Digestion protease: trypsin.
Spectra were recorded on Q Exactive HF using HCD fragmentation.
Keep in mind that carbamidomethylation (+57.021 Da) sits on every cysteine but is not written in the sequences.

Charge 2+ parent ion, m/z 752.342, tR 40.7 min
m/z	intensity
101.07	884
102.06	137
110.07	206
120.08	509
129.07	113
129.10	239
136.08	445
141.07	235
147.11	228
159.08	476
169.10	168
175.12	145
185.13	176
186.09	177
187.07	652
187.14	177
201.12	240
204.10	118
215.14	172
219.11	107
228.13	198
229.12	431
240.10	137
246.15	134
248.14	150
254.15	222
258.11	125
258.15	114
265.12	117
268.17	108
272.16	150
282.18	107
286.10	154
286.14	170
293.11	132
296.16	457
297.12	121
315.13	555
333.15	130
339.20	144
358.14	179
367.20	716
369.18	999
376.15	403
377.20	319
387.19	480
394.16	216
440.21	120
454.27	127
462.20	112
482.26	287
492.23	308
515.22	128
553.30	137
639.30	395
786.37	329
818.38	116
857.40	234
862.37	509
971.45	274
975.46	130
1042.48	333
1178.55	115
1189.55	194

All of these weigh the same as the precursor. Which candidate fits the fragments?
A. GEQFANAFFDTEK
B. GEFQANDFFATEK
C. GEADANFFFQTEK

The peptide is GEQFANAFFDTEK (A). Count of matched b and y ions: 12 for A, 7 for B and 4 for C.

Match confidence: 99%
Fragment matches: 101.07: imm Q, 187.07: b2, 315.13: b3, 120.08: imm F, 159.08: a2, 639.30: y5, 1042.48: y9, 786.37: y6, 377.20: y3, 492.23: y4, 971.45: y8, 129.10: y1-H2O, 857.40: y7, 147.11: y1, 1189.55: y10, 102.06: imm E, 333.15: internal FAN, 515.22: b5-H2O, 297.12: b3-H2O, 258.15: y2-H2O, 462.20: b4